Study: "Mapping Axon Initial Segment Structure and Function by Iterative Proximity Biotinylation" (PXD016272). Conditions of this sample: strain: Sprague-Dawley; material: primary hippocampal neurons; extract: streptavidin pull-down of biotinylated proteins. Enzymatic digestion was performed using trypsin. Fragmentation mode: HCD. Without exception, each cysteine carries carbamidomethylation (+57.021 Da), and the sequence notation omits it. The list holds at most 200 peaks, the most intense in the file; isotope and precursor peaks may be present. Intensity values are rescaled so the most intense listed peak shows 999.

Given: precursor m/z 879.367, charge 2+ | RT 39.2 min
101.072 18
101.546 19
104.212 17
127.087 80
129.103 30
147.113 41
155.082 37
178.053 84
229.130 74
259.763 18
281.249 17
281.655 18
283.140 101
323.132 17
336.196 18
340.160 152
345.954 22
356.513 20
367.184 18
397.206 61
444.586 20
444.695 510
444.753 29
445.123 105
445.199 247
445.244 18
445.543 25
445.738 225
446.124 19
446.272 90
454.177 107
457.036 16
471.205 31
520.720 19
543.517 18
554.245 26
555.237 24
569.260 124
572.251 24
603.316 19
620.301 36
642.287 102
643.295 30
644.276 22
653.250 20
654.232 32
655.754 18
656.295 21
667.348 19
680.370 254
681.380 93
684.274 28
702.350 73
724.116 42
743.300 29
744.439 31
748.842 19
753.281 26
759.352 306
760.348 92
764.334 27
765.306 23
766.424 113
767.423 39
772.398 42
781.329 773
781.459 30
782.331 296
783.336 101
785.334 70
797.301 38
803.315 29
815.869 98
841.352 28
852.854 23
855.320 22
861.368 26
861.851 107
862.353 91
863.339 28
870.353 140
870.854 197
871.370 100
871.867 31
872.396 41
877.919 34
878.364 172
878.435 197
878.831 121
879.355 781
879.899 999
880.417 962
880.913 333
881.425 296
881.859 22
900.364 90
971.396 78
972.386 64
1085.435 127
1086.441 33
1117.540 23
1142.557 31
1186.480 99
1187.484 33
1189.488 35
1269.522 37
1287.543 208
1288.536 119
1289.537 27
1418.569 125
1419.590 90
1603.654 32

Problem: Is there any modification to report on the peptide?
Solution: No modifications to list.

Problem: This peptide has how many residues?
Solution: Its length is 17 residues.

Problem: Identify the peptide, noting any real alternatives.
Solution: GPGQMTTNADTDGDSYK - 99%

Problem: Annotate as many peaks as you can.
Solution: y12 1287.54, parent-NH3^2 870.85, b4 340.16, parent-H2O^2 870.35, y10 1085.44, y13 1418.57, y5 569.26, y12 isotope 1288.54, b5-NH3 454.18, int. PGQ 283.14, y11 1186.48, y8 900.36, a2 127.09, y9 971.40, y7 785.33, y3 397.21, y1 147.11, b2 155.08, y12-H2O 1269.52, b12 1189.49, y11 isotope 1187.48, y10 isotope 1086.44, y15 1603.65, b5 471.21, y1-H2O 129.10, b9-NH3 841.35, y6 684.27, y12 2nd isotope 1289.54, b6-H2O 554.25, b6 572.25, y14-NH3^2 765.31, y12^2 644.28, immonium Q 101.07, b4-NH3 323.13